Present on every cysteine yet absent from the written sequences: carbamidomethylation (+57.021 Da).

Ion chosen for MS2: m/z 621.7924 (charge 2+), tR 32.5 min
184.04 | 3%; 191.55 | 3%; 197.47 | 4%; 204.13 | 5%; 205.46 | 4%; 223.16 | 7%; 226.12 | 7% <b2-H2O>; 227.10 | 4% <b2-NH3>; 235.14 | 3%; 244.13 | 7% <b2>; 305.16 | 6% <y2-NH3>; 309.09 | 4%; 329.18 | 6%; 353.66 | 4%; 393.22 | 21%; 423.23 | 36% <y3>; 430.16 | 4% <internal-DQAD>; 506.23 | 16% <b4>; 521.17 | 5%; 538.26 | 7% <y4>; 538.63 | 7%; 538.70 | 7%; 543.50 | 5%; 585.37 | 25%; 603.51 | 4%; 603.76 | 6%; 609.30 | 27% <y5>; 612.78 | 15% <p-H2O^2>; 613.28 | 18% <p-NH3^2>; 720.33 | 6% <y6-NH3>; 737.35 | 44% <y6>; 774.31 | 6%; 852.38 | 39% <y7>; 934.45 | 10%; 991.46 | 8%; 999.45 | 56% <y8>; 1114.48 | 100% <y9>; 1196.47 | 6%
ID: KDFDQADTFR
Confidence in the match: almost certain, 99%
Theoretical neutral mass: 1241.5677 Da; Matched intensity: 72%; Protein match: Calsyntenin-2 (CLSTN2, Q9H4D0); Location: 429-438; Neutral mass: 1241.570 Da

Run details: Sample origin: Homo sapiens. Sample conditions: material: exosomes (extracellular vesicles) from AML blasts; clinical group: acute myeloid leukemia; method: LC-MS/MS, Q Exactive. The peptides result from digestion with trypsin. The method of fragmentation was HCD.